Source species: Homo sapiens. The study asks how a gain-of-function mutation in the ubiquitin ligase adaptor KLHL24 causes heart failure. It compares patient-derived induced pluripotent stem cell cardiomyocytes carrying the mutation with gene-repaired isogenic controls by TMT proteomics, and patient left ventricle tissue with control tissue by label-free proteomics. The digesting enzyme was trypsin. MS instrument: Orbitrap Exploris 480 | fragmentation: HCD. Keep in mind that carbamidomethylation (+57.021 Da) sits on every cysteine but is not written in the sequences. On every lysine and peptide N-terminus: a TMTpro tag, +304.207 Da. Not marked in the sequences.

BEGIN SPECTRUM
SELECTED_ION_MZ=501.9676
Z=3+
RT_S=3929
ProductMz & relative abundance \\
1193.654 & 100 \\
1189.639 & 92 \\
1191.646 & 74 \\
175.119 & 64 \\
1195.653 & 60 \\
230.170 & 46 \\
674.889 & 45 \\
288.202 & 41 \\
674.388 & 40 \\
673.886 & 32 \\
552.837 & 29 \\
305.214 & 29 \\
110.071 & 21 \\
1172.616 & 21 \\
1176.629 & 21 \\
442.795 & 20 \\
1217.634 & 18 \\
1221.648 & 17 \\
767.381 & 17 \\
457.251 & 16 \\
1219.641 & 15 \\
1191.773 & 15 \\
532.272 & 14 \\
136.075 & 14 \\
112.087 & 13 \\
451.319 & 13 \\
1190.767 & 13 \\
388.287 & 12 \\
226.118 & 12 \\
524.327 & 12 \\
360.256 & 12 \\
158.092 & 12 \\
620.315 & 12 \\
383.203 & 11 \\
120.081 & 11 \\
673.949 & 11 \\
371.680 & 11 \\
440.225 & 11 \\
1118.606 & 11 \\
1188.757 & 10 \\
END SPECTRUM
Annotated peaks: 175.119 -> y1 +R | 457.251 -> y4 +GPQ | 620.315 -> y5 +Y | 767.381 -> y6 +F | 442.795 -> b2^2+ +KF | 524.327 -> b3^2+ +Y | 552.837 -> b4^2+ +G | 158.092 -> y1-NH3 | 383.203 -> y3-NH3 | 440.225 -> y4-NH3 | 112.087 -> imm(R-NH3) | 120.081 -> imm(F) | 136.075 -> imm(Y) | 305.214 -> cleaved tag
Match: KFYGPQR
How sure: 99%
Elemental formula: C58[13C]14H112N14[15N]4O16
Error: -3.0 ppm
Organism: Homo sapiens
Neutral mass: 1502.881 Da
Order not fixed by the main ion series: P5-Q6